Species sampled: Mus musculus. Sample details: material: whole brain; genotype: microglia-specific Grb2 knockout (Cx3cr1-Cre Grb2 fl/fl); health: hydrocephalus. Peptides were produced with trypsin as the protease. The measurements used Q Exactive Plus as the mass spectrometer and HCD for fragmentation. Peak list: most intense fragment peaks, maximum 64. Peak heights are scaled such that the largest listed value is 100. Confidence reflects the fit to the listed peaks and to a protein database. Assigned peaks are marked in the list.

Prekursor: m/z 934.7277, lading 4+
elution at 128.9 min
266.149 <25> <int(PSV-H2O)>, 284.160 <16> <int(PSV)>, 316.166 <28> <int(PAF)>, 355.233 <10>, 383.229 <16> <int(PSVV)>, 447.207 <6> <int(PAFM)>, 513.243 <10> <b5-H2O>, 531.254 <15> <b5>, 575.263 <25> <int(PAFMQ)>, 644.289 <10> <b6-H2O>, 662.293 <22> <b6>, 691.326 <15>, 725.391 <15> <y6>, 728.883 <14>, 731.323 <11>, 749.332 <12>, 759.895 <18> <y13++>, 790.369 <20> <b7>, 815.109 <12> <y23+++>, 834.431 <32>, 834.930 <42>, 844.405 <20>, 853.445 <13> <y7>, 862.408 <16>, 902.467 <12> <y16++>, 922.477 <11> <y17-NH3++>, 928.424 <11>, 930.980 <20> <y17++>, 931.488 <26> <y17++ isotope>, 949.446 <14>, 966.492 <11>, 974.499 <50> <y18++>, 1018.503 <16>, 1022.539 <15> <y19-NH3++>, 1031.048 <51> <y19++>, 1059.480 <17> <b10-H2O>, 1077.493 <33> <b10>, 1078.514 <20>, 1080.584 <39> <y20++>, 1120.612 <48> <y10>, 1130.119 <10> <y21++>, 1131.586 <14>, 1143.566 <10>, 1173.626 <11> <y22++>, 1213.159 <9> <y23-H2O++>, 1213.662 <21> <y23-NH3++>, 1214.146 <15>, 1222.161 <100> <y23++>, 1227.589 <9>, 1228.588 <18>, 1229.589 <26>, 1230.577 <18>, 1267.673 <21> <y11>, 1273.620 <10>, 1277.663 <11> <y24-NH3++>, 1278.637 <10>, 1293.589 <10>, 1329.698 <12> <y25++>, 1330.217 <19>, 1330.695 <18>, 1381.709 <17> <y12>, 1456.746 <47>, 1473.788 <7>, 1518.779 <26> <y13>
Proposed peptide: SQPAFMQSSLSQPSVVLSGTAIHNFPAVQHQELAK with an M+1 precursor
Probability correct: 75%
Close rivals: SQPAFMQSSLSQ[Deamidated]PSVVLSGTAIHNFPAVQHQELAK, probability 10%
The extra dalton could be deamidation or an isotope peak.
Protein: Protein PRRC2C (Prrc2c, Q3TLH4); Organism: Mus musculus; Neutral mass: 3734.882 Da (M+1 peak)